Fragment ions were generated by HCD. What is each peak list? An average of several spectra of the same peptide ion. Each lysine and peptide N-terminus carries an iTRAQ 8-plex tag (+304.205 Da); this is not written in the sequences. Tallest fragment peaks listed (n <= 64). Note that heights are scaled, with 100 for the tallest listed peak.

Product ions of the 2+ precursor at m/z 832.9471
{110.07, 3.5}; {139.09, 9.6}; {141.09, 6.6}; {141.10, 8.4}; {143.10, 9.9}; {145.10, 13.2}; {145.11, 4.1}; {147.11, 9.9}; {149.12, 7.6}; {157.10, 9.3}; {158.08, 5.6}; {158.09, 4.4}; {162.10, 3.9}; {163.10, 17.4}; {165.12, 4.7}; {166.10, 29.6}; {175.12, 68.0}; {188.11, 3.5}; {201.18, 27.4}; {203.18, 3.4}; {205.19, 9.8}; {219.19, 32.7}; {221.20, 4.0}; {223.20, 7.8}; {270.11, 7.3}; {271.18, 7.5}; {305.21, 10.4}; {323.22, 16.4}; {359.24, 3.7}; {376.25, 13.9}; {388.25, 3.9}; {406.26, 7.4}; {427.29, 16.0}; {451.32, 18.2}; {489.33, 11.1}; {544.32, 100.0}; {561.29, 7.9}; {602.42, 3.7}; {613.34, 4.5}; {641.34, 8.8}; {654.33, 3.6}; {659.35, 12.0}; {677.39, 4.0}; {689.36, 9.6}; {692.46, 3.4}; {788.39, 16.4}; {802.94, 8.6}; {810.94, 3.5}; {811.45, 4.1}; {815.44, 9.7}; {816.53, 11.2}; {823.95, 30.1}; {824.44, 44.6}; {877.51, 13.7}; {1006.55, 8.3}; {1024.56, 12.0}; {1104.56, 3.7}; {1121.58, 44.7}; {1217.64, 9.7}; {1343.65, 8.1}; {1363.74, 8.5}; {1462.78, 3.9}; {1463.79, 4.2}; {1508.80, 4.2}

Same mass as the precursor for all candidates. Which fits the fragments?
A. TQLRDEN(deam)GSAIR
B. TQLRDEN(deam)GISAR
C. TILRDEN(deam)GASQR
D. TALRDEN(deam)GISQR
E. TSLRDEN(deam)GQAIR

E (TSLRDEN(deam)GQAIR). b and y ions matched: 4 for A, 2 for B, 2 for C, 2 for D and 11 for E.

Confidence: near certain
Ion assignments:
m/z 175.12: y1
m/z 359.24: y3
m/z 544.32: y5
m/z 659.35: y6
m/z 788.39: y7
m/z 406.26: b1
m/z 877.51: b5
m/z 1006.55: b6
m/z 1121.58: b7
m/z 561.29: b7++
m/z 689.36: b10++
m/z 158.09: y1-NH3
m/z 271.18: y2-NH3
m/z 1104.56: b7-NH3
m/z 823.95: p-H2O++
m/z 824.44: p-NH3++
m/z 305.21: tag ion